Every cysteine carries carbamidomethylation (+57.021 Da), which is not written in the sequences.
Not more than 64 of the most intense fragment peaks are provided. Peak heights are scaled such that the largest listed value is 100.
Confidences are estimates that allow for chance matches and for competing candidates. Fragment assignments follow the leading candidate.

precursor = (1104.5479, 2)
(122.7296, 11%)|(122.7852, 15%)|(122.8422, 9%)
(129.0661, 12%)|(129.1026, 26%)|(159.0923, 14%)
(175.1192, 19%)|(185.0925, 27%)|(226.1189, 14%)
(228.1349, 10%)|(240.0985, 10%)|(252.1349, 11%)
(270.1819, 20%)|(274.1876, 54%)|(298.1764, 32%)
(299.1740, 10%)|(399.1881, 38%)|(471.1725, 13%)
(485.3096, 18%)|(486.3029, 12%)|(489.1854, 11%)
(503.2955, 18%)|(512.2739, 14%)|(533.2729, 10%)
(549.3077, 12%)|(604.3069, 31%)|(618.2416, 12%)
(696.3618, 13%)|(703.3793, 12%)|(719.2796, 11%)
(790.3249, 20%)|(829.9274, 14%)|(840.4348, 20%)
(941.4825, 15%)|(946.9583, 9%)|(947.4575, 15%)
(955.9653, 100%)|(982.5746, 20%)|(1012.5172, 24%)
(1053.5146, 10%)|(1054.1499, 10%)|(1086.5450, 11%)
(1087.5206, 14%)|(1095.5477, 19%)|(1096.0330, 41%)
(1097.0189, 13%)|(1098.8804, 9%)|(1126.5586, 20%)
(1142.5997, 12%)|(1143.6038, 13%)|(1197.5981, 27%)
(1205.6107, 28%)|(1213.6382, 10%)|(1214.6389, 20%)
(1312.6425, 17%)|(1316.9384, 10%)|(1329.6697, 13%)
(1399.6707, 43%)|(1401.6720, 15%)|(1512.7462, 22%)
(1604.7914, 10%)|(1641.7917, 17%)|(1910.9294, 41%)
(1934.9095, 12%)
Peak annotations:
175.12	y1
274.19	y2
533.27	y5
604.31	y6
703.38	y7
840.43	y8
941.48	y9
1012.52	y10
1126.56	y11
1197.60	y12
1312.64	y13
1399.67	y14
1512.75	y15
1641.79	y16
1910.93	y19
955.97	y19^2+
185.09	b2
298.18	b3
696.36	b7
1604.79	b16
1934.91	b20
946.96	y19-H2O^2+
947.46	y19-NH3^2+
549.31	b6-H2O
270.18	a3
1095.55	prec-H2O^2+
1096.03	prec-NH3^2+
399.19	int(PTAE)
512.27	int(PTAEL)
Best hit: [+42.0106]-AALPTAELSDANATHVASGDVR
ID confidence: 99%
Formula: C92H150N28O35
Calculated monoisotopic mass: 2207.0818 Da
Precursor error: -0.3 ppm
Bonds covered: 16 of 21
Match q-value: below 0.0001

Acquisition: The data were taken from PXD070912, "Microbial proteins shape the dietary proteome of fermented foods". Experimental condition: material: tempeh; extract: SDS lysate, S-Trap tryptic peptides. Protease: trypsin. How were the spectra acquired? On Orbitrap Exploris 480, using HCD.